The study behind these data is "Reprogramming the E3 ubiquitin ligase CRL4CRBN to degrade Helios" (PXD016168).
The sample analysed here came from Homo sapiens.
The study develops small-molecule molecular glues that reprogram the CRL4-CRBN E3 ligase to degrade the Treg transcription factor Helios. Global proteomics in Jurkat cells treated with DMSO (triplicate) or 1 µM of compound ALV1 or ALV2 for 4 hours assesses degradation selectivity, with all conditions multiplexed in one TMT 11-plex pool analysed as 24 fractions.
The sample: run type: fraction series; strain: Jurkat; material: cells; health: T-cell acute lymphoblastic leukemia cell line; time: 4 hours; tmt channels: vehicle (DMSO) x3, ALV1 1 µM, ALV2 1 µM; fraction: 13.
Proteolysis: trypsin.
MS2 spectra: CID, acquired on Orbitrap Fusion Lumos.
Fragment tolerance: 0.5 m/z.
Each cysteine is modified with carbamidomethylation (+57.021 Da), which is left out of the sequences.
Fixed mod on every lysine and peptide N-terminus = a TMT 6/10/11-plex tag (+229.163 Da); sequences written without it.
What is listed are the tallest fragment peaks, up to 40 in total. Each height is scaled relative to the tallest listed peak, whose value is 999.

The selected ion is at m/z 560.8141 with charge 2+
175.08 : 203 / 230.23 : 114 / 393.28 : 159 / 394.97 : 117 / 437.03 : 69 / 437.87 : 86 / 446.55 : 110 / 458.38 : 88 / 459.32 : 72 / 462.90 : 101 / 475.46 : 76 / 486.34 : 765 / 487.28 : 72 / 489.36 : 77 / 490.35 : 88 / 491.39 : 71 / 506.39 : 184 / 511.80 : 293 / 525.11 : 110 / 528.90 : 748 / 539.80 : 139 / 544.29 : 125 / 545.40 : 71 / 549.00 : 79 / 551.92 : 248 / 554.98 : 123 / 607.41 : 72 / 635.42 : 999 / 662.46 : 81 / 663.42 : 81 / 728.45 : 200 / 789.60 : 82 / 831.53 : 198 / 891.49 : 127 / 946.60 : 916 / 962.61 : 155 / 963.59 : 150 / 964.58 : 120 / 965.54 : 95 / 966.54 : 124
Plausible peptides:
* YIEPVDR [fairly confident]
Modifications: only the fixed ones
Molecular formula: C48[13C]4H82N11[15N]O15
Calculated monoisotopic mass: 1119.6127 Da
Precursor mass error: +0.8 ppm
Protein match: Eukaryotic elongation factor 2 kinase (EEF2K, O00418)
Position in protein: 172-178
Ions assigned:
175.08 : 203 "y1" / 230.23 : 114 "unknown" / 393.28 : 159 "b1" / 394.97 : 117 "unknown" / 437.03 : 69 "unknown" / 437.87 : 86 "unknown" / 446.55 : 110 "unknown" / 458.38 : 88 "unknown" / 459.32 : 72 "unknown" / 462.90 : 101 "unknown" / 475.46 : 76 "unknown" / 486.34 : 765 "y4" / 487.28 : 72 "y4+i" / 489.36 : 77 "b2-NH3" / 490.35 : 88 "unknown" / 491.39 : 71 "unknown" / 506.39 : 184 "b2" / 511.80 : 293 "unknown" / 525.11 : 110 "unknown" / 528.90 : 748 "unknown" / 539.80 : 139 "unknown" / 544.29 : 125 "unknown" / 545.40 : 71 "unknown" / 549.00 : 79 "unknown" / 551.92 : 248 "p-H2O(2+)" / 554.98 : 123 "unknown" / 607.41 : 72 "a3" / 635.42 : 999 "b3" / 662.46 : 81 "unknown" / 663.42 : 81 "unknown" / 728.45 : 200 "y6" / 789.60 : 82 "unknown" / 831.53 : 198 "b5" / 891.49 : 127 "unknown" / 946.60 : 916 "b6" / 962.61 : 155 "unknown" / 963.59 : 150 "unknown" / 964.58 : 120 "unknown" / 965.54 : 95 "unknown" / 966.54 : 124 "unknown"